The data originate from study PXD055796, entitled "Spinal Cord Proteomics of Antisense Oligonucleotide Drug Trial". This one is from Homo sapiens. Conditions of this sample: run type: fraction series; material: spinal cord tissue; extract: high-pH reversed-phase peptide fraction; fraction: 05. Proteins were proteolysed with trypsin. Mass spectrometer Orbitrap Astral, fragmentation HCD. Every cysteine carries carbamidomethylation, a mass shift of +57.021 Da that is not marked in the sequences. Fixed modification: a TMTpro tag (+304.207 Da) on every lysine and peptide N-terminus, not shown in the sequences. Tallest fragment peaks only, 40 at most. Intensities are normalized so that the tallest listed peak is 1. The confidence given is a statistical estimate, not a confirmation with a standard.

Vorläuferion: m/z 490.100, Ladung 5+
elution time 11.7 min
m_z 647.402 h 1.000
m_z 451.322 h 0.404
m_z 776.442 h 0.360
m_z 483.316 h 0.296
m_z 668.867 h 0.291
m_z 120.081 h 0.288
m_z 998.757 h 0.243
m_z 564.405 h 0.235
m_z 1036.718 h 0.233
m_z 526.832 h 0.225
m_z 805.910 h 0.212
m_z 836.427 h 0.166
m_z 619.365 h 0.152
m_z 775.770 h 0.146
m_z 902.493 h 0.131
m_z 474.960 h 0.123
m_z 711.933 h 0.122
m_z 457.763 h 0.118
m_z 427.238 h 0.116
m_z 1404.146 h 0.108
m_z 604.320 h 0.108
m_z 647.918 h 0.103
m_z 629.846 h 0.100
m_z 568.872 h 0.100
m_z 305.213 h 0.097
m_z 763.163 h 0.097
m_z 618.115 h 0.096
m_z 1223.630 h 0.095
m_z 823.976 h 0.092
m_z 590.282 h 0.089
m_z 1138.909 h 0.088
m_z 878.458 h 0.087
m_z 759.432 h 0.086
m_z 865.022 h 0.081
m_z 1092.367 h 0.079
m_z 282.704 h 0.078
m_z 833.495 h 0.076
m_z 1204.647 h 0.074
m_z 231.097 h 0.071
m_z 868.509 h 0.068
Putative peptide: KVESLQEEIAFLK
Conf.: 99%
Monoisotopic mass: 2445.4664 Da; Protein match: Vimentin (VIM, P08670); Organism: Homo sapiens; Precursor neutral mass: 2445.464 Da; Order taken from the database: K1-E3, L5-Q6, I9-A10
What each peak is:
m_z 647.402 h 1.000 annotation b6++
m_z 451.322 h 0.404 annotation y1
m_z 776.442 h 0.360 annotation b8++
m_z 483.316 h 0.296 annotation b3++
m_z 668.867 h 0.291 annotation none
m_z 120.081 h 0.288 annotation immonium F
m_z 998.757 h 0.243 annotation none
m_z 564.405 h 0.235 annotation y2
m_z 1036.718 h 0.233 annotation none
m_z 526.832 h 0.225 annotation b4++
m_z 805.910 h 0.212 annotation none
m_z 836.427 h 0.166 annotation none
m_z 619.365 h 0.152 annotation none
m_z 775.770 h 0.146 annotation none
m_z 902.493 h 0.131 annotation none
m_z 474.960 h 0.123 annotation none
m_z 711.933 h 0.122 annotation b7++
m_z 457.763 h 0.118 annotation none
m_z 427.238 h 0.116 annotation none
m_z 1404.146 h 0.108 annotation none
m_z 604.320 h 0.108 annotation none
m_z 647.918 h 0.103 annotation none
m_z 629.846 h 0.100 annotation none
m_z 568.872 h 0.100 annotation none
m_z 305.213 h 0.097 annotation tag ion
m_z 763.163 h 0.097 annotation none
m_z 618.115 h 0.096 annotation none
m_z 1223.630 h 0.095 annotation none
m_z 823.976 h 0.092 annotation b9-H2O++
m_z 590.282 h 0.089 annotation none
m_z 1138.909 h 0.088 annotation none
m_z 878.458 h 0.087 annotation none
m_z 759.432 h 0.086 annotation none
m_z 865.022 h 0.081 annotation none
m_z 1092.367 h 0.079 annotation none
m_z 282.704 h 0.078 annotation y2++
m_z 833.495 h 0.076 annotation none
m_z 1204.647 h 0.074 annotation none
m_z 231.097 h 0.071 annotation none
m_z 868.509 h 0.068 annotation b10++